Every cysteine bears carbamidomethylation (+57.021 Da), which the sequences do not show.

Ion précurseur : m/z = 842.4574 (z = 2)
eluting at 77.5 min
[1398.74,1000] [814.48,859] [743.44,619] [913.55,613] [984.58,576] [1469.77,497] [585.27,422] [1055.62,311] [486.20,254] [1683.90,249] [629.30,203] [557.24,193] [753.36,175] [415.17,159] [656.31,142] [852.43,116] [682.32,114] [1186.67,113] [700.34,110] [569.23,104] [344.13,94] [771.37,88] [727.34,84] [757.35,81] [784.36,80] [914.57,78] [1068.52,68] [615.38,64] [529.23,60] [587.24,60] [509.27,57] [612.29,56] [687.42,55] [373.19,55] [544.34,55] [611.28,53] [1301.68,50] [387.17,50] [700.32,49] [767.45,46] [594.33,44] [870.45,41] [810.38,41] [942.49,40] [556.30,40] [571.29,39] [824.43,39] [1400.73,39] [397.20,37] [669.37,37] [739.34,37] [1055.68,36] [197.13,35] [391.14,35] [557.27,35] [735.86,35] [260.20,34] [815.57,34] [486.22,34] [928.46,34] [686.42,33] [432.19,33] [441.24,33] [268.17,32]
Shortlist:
#1 ITAPDMAAVAGAANVAIK | 99%
Mass error: -1.4 ppm
Explained intensity: 78%
Bond coverage: 12 of 17
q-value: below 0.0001
Order not shown by the fragments: I1-T2, N14-K18
What each peak is: 1398.74 y15, 814.48 y9, 743.44 y8, 913.55 y10, 984.58 y11, 1469.77 y16, 585.27 internal PDMAAV, 1055.62 y12, 486.20 internal PDMAA, 1683.90 prec, 629.30 b6, 753.36 b8-H2O, 415.17 internal APDM, 852.43 b9-H2O, 682.32 b7-H2O, 1186.67 y13, 700.34 b7, 344.13 internal PDM, 771.37 b8, 615.38 y6, 373.19 internal MAAV, 544.34 y5, 611.28 b6-H2O, 1301.68 y14, 870.45 b9, 197.13 b2-H2O, 686.42 y7, 268.17 b3-H2O

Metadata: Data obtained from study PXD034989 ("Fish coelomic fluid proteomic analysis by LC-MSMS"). Proteolysis was carried out with trypsin. Spectrometer: timsTOF Pro.